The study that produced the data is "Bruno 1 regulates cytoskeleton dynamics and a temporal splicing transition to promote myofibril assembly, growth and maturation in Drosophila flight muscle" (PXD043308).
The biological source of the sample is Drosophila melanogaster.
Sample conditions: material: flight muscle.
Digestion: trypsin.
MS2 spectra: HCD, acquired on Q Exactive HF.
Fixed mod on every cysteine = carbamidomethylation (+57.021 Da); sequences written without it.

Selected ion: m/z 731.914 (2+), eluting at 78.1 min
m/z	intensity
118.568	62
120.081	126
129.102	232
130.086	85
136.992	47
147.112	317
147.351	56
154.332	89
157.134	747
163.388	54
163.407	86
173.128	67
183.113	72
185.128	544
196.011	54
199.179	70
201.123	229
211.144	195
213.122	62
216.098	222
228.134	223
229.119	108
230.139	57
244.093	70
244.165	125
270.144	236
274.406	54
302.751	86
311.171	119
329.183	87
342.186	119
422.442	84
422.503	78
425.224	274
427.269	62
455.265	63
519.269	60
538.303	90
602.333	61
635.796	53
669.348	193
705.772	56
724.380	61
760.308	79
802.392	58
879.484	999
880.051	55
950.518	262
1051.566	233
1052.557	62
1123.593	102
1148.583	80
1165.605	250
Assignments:
  147.112 y1 +K
  425.224 y3 +FM
  538.303 y4 +I
  669.348 y5 +M
  879.484 y7 +PL
  950.518 y8 +A
  1051.566 y9 +T
  1165.605 y10 +N
  185.128 b2 +AL
  129.102 y1-H2O
  130.086 y1-NH3
  1148.583 y10-NH3
  157.134 a2
  211.144 PL internal
  216.098 NT internal
  228.134 IN internal
  270.144 TAP internal
  311.171 INT-H2O internal
  329.183 INT internal
  342.186 PLM internal
  455.265 PLMI internal
  602.333 PLMIF internal
  120.081 Imm-F
Interpretation: ALINTAPLMIFMK (very strong, 99%)
Formula: C68H115N15O16S2; Calculated monoisotopic mass: 1461.8088 Da; Bond coverage: 9 of 12; From protein: LD40224p (Grx3, Q9VJZ6); Protein positions: 124-136